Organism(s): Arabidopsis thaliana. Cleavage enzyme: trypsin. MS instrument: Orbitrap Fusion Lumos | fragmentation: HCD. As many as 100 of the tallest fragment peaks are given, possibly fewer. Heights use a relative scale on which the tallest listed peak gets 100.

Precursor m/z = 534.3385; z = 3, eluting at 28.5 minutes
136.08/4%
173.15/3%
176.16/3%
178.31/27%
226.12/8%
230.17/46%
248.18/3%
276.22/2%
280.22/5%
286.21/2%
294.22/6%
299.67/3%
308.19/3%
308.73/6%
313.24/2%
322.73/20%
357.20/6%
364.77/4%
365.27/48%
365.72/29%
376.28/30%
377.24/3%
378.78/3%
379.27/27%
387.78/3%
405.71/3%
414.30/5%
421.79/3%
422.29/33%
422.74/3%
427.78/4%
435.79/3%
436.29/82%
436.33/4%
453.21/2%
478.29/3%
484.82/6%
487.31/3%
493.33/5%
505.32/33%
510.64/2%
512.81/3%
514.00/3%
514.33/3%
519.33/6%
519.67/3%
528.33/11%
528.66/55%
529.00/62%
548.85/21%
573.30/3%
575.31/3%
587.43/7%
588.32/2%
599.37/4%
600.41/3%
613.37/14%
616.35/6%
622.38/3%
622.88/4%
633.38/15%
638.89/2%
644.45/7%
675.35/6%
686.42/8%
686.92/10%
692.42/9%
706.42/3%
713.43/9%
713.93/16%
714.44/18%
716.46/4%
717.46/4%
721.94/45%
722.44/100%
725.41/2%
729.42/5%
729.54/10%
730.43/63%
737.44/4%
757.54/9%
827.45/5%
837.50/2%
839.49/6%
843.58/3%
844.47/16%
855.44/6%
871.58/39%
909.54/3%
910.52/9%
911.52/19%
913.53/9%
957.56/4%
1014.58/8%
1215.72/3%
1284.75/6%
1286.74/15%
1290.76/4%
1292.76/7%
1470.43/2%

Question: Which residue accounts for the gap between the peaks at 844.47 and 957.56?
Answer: Gap: 113.09 | Match: leucine or isoleucine (L/I) | Residue mass: 113.08

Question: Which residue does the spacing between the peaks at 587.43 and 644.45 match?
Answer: The residue matching the gap of 57.02 is glycine (G), residue mass 57.02.

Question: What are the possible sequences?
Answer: [+229.1629]-K[+229.1629]GINPQEK[+229.1629] (very strong)

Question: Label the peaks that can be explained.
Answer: {"436.29": "b4++", "730.43": "y4", "529.00": "prec-NH3+++ isotope", "528.66": "prec-NH3+++", "230.17": "cleaved tag", "871.58": "b4", "505.32": "y2", "376.28": "y1", "365.72": "y4++", "379.27": "b3++", "548.85": "b6++", "322.73": "b2++", "844.47": "y5", "633.38": "y3", "613.37": "b7++", "528.33": "prec-H2O+++", "729.54": "a3", "757.54": "b3", "1014.58": "y7", "226.12": "PQ internal", "644.45": "b2", "587.43": "b1", "484.82": "b5++", "616.35": "y3-NH3", "357.20": "y4-NH3++", "294.22": "b1++", "827.45": "y5-NH3", "427.78": "b4-NH3++", "957.56": "y6", "487.31": "y2-H2O", "843.58": "a4", "422.74": "y5++", "308.19": "y3-H2O++"}

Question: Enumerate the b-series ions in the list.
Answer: b1, b2, b3, b4, b5, b6 and b7.